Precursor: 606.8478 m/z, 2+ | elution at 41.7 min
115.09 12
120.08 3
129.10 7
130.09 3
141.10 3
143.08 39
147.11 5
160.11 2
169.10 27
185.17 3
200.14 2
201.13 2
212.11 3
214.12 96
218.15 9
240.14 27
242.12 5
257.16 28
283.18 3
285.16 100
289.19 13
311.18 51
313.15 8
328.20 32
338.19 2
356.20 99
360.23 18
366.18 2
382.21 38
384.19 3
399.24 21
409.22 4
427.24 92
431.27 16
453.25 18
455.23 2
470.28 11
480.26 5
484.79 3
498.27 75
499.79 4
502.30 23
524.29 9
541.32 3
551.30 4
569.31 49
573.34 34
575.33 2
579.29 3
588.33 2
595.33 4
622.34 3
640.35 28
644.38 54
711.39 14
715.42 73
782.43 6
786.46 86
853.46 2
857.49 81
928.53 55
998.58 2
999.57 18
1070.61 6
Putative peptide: AAAAAAAAAARQAK, probability 99%
Mods: none
Theoretical neutral mass: 1211.6735 Da
Precursor error: +6.2 ppm
Backbone bonds with an ion: 11 of 13
Order taken from the database: R11-Q12
Fragment matches:
y1+: 147.11
y2+: 218.15
y11+: 999.57
b2+: 143.08
b3+: 214.12
b4+: 285.16
b5+: 356.20
b6+: 427.24
b7+: 498.27
b8+: 569.31
b9+: 640.35
b10+: 711.39
y1-H2O+: 129.10
y1-NH3+: 130.09
y2-H2O+: 200.14
y2-NH3+: 201.13
y3-H2O+: 328.20
b5-H2O+: 338.19
b6-H2O+: 409.22
b7-H2O+: 480.26
b8-H2O+: 551.30
b9-H2O+: 622.34
a2+: 115.09
a4+: 257.16
a6+: 399.24
a7+: 470.28
a8+: 541.32

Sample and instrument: The specimen is from Homo sapiens. The data were collected using HCD fragmentation.